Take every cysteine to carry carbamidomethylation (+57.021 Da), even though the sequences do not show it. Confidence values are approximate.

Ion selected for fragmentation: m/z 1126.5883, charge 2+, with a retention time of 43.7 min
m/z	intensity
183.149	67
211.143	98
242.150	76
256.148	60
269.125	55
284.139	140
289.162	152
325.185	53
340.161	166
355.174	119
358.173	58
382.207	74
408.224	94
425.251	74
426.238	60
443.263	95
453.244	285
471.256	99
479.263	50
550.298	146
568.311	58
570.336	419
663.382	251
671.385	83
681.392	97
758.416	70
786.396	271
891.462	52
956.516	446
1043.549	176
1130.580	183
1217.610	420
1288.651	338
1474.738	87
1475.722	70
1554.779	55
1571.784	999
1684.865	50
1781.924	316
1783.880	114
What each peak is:
183.149,int. PL-CO
211.143,int. PL
242.150,b3
284.139,int. PW
289.162,y3
355.174,int. PWA
443.263,a6
453.244,b6-H2O
471.256,b6
550.298,b7-H2O
568.311,b7
570.336,y6
663.382,b8-H2O
671.385,y7
681.392,b8
758.416,y8
786.396,y16²⁺
891.462,y18²⁺
956.516,y10
1043.549,y11
1130.580,y12
1217.610,y13
1288.651,y14
1474.738,y15
1571.784,y16
1684.865,y17
1781.924,y18
Call: LAGAGTPLPWASSSPTSTPALGGR
Reliability: 99%
Modified residues: none; Calculated mass: 2251.1597 Da; Explained intensity: 85%; Backbone bonds with an ion: 14 of 23; Order not shown by the fragments: L1-G3, A4-T6, P15-T16, P19-L21, G22-R24

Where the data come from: Sample conditions: run type: standard. Fragmentation mode: HCD. These are synthetic peptides, not a digest.